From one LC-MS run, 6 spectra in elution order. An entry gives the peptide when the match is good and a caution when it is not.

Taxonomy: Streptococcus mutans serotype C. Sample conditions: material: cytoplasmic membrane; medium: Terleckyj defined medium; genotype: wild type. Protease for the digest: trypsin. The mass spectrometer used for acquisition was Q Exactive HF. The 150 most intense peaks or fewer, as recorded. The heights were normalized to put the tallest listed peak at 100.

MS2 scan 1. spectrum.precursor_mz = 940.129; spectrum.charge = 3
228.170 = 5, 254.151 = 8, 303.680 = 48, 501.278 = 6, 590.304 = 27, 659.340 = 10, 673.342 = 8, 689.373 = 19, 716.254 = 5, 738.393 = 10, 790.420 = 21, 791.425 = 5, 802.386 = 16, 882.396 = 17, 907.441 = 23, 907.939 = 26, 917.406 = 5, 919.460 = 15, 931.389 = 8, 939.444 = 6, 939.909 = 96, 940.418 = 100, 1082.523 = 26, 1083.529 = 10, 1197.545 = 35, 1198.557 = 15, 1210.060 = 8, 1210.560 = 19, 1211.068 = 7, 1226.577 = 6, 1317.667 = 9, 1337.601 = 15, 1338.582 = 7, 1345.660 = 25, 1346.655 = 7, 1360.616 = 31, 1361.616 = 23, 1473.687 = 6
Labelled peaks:
228.170	int VK
254.151	b3-H2O
590.304	y5
673.342	b12^2
689.373	y6
790.420	y7
791.425	y7+i
919.460	y8
1082.523	y9
1083.529	y9+i
1197.545	y10
1198.557	y10+i
1210.060	y20^2
1210.560	y20^2+i
1211.068	y20^2+2i
1345.660	b12
1346.655	b12+i
1360.616	y11
1361.616	y11+i
1473.687	y12
Proposed peptide: ATVKPIRDEDGYIYDYETVGNFPR
Reliability: 90%

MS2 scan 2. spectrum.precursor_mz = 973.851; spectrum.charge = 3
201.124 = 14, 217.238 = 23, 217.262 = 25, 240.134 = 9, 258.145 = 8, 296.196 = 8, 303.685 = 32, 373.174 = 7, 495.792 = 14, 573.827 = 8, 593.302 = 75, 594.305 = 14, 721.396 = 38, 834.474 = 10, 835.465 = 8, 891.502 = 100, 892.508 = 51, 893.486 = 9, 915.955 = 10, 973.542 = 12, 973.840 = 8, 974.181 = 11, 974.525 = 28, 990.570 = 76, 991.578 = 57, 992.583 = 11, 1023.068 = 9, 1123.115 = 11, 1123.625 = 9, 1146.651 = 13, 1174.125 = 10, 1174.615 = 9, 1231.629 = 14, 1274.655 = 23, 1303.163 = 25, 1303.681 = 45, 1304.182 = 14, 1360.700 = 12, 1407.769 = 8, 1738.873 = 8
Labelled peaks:
201.124	b2
240.134	int PAA
258.145	int SLG
296.196	b3-H2O
373.174	int LGSD
495.792	y9^2
573.827	y11^2
593.302	y5
594.305	y5+i
721.396	y6
834.474	y7
891.502	y8
892.508	y8+i
915.955	b19^2
973.840	parent^3
974.181	parent^3+i
990.570	y9
991.578	y9+i
992.583	y9+2i
1023.068	y19^2
1146.651	y11
1174.125	y23^2
1231.629	y24^2
1303.681	y26^2
1304.182	y26^2+i
Proposed peptide: LSLGSDTGGSIRQPAAFN[Deamidated]GVVGIKPTYGR
Reliability: 55%
Alternative assignments: LSLGSDTGGSIRQ[Deamidated]PAAFNGVVGIKPTYGR (15%); LSLGSDTGGSIRQPAAFNGVVGIKPTYGR via the M+1 peak (10%)

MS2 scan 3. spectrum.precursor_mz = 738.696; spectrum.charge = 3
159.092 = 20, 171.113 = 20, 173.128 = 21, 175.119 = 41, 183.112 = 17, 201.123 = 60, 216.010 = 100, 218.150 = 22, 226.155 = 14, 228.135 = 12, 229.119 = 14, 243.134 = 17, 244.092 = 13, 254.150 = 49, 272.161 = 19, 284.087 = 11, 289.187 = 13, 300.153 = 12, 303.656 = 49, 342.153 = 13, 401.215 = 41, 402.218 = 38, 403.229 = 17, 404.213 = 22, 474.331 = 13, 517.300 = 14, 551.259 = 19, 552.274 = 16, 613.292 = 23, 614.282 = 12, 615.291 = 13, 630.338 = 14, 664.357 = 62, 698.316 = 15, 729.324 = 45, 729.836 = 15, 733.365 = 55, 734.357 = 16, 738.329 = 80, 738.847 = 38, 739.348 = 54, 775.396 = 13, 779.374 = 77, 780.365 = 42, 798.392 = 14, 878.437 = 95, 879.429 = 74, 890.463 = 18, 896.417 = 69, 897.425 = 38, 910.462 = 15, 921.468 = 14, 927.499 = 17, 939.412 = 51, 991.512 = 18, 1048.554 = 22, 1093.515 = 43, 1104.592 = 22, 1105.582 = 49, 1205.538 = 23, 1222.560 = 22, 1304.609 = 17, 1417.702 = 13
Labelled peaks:
175.119	y1
201.123	a2
229.119	b2
342.153	int GFH
698.316	b6
733.365	y6
779.374	b7-H2O
780.365	b7-NH3
896.417	y7
897.425	y7+i
1205.538	y10
1304.609	y11
1417.702	y12
Proposed peptide: DLQGFHVLVN[Deamidated]GHYC[Carbamidomethyl]EIVGR
Reliability: 85%

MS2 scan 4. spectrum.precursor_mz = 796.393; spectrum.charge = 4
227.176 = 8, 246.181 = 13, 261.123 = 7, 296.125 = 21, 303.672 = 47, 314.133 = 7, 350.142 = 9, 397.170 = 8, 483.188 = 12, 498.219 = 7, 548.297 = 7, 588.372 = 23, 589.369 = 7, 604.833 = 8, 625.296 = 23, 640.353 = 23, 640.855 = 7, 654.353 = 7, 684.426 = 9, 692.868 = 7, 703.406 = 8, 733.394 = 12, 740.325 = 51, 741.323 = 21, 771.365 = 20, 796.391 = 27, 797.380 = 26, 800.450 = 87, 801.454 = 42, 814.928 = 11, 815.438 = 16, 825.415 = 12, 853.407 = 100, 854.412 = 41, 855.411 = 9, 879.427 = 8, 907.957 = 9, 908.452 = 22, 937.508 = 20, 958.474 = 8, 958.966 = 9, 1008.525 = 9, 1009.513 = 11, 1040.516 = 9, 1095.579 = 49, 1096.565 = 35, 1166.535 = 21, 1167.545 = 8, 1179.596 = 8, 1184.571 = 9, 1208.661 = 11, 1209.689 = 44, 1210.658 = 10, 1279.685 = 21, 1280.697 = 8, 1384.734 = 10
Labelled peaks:
246.181	y2
296.125	int PSE-H2O
314.133	int PSE
483.188	int FGYD
548.297	y11^2
588.372	y6
604.833	y12^2
625.296	b5
640.353	y13^2
640.855	y13^2+i
733.394	y14^2
740.325	b6
741.323	b6+i
796.391	parent^4
800.450	y8
801.454	y8+i
814.928	y15^2
825.415	a7
853.407	b7
854.412	b7+i
855.411	b7+2i
907.957	y17^2
937.508	y9
958.474	y18^2
1095.579	y11
1166.535	b10
1167.545	b10+i
1208.661	y12
Proposed peptide: KEFGYDIPSETTGEYWAISAHPN[Deamidated]GVSVVK
Reliability: 98%

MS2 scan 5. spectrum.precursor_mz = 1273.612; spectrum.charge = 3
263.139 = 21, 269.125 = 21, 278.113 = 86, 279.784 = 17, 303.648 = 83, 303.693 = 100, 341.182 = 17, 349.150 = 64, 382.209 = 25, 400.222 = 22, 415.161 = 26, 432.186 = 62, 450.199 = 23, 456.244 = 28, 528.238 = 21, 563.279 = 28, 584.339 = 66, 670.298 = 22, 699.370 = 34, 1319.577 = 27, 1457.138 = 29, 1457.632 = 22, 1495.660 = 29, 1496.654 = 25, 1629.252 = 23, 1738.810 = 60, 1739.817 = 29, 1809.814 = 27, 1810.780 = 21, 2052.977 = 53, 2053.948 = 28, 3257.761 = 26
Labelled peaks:
263.139	int VY
278.113	b2
341.182	y3-H2O
349.150	b3
382.209	int PVGQ
432.186	b4-H2O
450.199	b4
456.244	y4
563.279	b5
584.339	y5
699.370	y6
1738.810	y15
1739.817	y15+i
2052.977	y18
Proposed peptide: YNATLVYISTDYVFDGEKPVGQEWEVDDKPDPK via the M+1 peak
Reliability: 90%

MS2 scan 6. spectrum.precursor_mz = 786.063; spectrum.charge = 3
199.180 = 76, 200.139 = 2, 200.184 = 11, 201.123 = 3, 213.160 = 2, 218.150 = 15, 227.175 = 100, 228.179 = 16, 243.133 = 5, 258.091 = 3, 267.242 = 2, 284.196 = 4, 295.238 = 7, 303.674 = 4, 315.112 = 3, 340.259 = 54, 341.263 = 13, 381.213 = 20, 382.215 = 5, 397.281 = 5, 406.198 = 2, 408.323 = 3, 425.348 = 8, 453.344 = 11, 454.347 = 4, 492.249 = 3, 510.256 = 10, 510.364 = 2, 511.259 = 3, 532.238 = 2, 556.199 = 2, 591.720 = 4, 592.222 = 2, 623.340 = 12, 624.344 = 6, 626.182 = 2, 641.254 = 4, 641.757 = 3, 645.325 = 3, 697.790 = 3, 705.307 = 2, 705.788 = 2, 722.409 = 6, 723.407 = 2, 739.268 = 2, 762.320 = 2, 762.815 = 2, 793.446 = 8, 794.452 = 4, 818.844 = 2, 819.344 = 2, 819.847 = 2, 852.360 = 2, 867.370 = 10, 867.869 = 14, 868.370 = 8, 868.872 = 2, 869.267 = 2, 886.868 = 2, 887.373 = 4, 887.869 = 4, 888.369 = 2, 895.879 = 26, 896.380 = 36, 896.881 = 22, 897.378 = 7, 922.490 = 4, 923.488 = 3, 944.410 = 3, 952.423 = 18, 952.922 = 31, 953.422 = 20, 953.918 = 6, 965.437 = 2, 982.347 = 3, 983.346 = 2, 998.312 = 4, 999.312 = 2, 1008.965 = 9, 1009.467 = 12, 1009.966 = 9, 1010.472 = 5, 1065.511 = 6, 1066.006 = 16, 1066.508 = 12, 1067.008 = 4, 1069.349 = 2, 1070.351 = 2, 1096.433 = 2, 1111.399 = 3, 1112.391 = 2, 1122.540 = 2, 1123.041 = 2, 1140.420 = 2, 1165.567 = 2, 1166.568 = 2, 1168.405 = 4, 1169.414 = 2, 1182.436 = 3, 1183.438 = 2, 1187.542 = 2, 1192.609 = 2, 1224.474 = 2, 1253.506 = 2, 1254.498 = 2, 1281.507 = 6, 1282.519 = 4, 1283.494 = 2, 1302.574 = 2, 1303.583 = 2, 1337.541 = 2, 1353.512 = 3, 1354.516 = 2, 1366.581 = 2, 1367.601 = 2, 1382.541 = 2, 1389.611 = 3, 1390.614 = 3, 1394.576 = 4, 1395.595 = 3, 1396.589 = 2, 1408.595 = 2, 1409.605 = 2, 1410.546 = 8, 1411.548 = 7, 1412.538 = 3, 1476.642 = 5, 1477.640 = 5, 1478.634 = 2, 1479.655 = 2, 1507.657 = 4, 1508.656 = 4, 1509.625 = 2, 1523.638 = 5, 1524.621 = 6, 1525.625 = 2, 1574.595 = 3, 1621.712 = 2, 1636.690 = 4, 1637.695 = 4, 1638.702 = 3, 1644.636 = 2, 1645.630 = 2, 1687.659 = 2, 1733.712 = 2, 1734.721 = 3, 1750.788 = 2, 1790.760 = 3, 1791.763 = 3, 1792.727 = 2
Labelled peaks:
199.180	a2
200.139	y2-H2O
200.184	a2+i
201.123	y2-NH3
213.160	int VL
218.150	y2
227.175	b2
228.179	b2+i
243.133	int LE
258.091	int PC[Carbamidomethyl]
284.196	int IIG
315.112	int GPC[Carbamidomethyl]
340.259	b3
341.263	b3+i
381.213	y3
382.215	y3+i
397.281	int LIIG
406.198	int LEY
425.348	a4
453.344	b4
454.347	b4+i
492.249	y4-H2O
510.256	y4
511.259	y4+i
623.340	y5
624.344	y5+i
722.409	y6
723.407	y6+i
793.446	y7
794.452	y7+i
818.844	y14^2
819.344	y14^2+i
819.847	y14^2+2i
867.370	y15^2
867.869	y15^2+i
868.370	y15^2+2i
868.872	y15^2+3i
886.868	y16-H2O^2
887.373	y16-NH3^2
887.869	y16-NH3^2+i
888.369	y16-NH3^2+2i
895.879	y16^2
896.380	y16^2+i
896.881	y16^2+2i
897.378	y16^2+3i
922.490	y8
923.488	y8+i
952.423	y17^2
952.922	y17^2+i
953.422	y17^2+2i
953.918	y17^2+3i
1008.965	y18^2
1009.467	y18^2+i
1009.966	y18^2+2i
1010.472	y18^2+3i
1065.511	y19^2
1165.567	y10
1166.568	y10+i
1302.574	y11
1303.583	y11+i
1389.611	y12
1390.614	y12+i
1476.642	y13
1477.640	y13+i
1478.634	y13+2i
1636.690	y14
1637.695	y14+i
1638.702	y14+2i
1790.760	y16
1791.763	y16+i
Proposed peptide: LLLIIGPC[Carbamidomethyl]SSDNEEAVLEYAK + a sodium ion in place of a proton (+21.982 Da) (site open)
Reliability: 90%